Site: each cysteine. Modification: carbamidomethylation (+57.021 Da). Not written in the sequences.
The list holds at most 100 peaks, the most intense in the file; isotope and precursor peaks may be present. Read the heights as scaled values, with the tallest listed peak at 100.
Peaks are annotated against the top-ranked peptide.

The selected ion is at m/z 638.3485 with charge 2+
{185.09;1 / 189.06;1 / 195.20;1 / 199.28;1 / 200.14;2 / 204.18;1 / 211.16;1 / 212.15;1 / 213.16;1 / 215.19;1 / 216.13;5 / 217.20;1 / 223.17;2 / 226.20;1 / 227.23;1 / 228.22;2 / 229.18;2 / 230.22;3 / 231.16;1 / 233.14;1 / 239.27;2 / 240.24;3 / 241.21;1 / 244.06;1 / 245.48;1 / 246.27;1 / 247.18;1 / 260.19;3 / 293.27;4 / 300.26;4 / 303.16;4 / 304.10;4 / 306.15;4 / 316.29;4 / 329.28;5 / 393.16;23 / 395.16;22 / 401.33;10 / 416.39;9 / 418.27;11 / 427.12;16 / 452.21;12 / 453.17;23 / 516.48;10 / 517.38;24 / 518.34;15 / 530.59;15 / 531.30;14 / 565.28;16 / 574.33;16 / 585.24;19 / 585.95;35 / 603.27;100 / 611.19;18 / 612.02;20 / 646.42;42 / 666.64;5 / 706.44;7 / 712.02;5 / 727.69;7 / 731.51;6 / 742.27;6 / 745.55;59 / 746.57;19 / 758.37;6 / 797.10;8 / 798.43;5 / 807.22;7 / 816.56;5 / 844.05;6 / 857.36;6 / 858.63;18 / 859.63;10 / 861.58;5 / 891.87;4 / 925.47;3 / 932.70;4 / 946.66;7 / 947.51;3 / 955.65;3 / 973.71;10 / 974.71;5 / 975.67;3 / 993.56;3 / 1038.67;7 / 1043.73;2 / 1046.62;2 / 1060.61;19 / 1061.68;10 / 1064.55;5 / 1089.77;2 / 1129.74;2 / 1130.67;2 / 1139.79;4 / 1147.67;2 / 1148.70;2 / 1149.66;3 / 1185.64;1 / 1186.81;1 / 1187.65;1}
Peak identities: 416.39 y3, 517.38 y4, 646.42 y5, 745.55 y6, 858.63 y7, 973.71 y8, 1060.61 y9, 216.13 b2, 303.16 b3, 418.27 b4, 531.30 b5, 1129.74 b10, 401.33 b4-NH3, 746.57 y6 iso1, 859.63 y7 iso1, 974.71 y8 iso1, 1061.68 y9 iso1
Possible peptides: {"TNSDIVETLRK": "firm, 99%"}
Modifications: none | Elemental formula: C53H94N16O20 | Monoisotopic mass: 1274.6830 Da | Backbone bonds with an ion: 8 of 10 | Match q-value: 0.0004 | Measured neutral mass: 1274.682 Da | Stretches of unproven order: T1-N2, L9-R10

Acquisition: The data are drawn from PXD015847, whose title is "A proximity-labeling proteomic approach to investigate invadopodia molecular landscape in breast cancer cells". The sample was taken from Homo sapiens. Experimental condition: strain: MDA-MB-231; material: cells; extract: avidin pulldown of biotinylated proteins. For digestion, trypsin was used. Run on LTQ Orbitrap Velos. MS2 resolution: low (0.5 m/z tolerance).